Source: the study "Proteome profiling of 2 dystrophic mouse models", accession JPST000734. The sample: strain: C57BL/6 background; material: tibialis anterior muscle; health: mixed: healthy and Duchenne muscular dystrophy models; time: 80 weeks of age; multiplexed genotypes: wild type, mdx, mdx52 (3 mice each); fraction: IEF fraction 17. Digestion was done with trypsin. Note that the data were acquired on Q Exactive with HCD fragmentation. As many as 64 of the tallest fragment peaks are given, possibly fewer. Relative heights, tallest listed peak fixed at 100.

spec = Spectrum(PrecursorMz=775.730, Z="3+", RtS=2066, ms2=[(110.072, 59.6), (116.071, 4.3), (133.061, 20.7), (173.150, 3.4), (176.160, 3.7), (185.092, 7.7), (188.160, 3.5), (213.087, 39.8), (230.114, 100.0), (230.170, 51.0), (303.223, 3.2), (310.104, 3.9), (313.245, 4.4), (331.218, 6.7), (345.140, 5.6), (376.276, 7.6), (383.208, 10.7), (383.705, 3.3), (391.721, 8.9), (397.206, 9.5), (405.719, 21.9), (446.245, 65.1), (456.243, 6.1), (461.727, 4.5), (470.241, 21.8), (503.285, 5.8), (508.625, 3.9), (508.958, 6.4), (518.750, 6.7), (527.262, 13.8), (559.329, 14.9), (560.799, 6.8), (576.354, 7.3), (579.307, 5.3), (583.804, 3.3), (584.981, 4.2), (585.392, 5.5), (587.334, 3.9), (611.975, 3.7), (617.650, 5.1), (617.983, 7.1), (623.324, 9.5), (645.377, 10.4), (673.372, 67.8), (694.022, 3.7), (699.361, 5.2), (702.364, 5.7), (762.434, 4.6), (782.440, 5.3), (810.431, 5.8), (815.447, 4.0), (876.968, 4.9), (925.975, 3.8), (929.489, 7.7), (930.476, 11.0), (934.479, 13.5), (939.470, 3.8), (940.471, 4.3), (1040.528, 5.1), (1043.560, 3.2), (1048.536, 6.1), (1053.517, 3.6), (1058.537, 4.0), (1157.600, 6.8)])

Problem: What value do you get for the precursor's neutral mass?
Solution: Multiplying (m/z − 1.00728) by 3 gives a neutral mass of 2324.168 Da.

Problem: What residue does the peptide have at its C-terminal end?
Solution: The residue is asparagine (N).

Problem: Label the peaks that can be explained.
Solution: 133.06 (y1), 230.11 (y2), 345.14 (y3), 940.47 (y15^2), 331.22 (b1), 446.25 (b2), 559.33 (b3), 673.37 (b4), 810.43 (b5), 405.72 (b5^2), 939.47 (b6), 470.24 (b6^2), 1053.52 (b7), 527.26 (b7^2), 583.80 (b8^2), 762.43 (b9^2), 876.97 (b12^2), 934.48 (b13^2), 1048.54 (b15^2), 213.09 (y2-17), 397.21 (b5-17^2), 461.73 (b6-17^2), 518.75 (b7-17^2), 925.98 (b13-17^2), 303.22 (a1), 645.38 (a4), 782.44 (a5), 585.39 (internal NLK(tmt)), 587.33 (internal K(tmt)GGD), 110.07 (imm(H)), 230.17 (intact tag)

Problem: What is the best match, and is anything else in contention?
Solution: (tmt)-TDLNHENLK(tmt)GGDDLDPN (near certain, 99%)

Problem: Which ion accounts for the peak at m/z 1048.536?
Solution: The identity of the m/z 1048.536 peak is b15^2: the first 15 residues (TDLNHENLKGGDDLD), charge 2+.